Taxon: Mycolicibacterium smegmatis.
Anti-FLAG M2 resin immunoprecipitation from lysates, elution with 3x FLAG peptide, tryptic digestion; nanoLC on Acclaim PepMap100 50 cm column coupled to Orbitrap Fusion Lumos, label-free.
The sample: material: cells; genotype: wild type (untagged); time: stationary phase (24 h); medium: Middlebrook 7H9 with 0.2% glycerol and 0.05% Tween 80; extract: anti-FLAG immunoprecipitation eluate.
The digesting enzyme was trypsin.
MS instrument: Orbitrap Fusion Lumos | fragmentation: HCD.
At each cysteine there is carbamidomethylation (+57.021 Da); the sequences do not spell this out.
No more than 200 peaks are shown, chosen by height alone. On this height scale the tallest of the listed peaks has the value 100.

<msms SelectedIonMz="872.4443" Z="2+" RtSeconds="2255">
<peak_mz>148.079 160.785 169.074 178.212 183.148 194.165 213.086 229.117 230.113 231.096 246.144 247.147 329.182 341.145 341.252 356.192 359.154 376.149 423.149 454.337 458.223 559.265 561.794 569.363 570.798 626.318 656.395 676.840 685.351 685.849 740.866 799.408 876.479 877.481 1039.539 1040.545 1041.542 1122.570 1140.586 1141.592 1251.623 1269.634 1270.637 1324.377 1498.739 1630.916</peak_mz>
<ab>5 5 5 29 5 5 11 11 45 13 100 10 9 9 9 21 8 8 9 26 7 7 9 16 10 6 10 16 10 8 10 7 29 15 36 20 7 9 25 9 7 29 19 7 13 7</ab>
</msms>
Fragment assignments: internal TE-18 at 213.086, y2-17 at 229.117, internal TQ at 230.113, internal TE at 231.096, y2 at 246.144, y2 isotope at 247.147, internal TQV at 329.182, internal ETQ-18 at 341.145, b3 at 341.252, y3-18 at 356.192, internal ETQ at 359.154, internal DSGY at 423.149, b4 at 454.337, y4-17 at 458.223, b10-18(2+) at 561.794, b5 at 569.363, b10(2+) at 570.798, b11-18(2+) at 626.318, b6 at 656.395, b12-18(2+) at 676.840, b13-18(2+) at 740.866, b14(2+) at 799.408, b8 at 876.479, b8 isotope at 877.481, b9 at 1039.539, b9 isotope at 1040.545, b9 2nd isotope at 1041.542, b10-18 at 1122.570, b10 at 1140.586, b10 isotope at 1141.592, b11-18 at 1251.623, b11 at 1269.634, b11 isotope at 1270.637, b13 at 1498.739
Call: KVLIDSGYYTETQVQ
Certainty: confident, 99%
Close rivals: none found
Mass error: +0.8 ppm
Cleavages seen: 10 of 14
Observed mass: 1742.874 Da
Order not shown by the fragments: K1-L3, G7-Y8, T12-Q13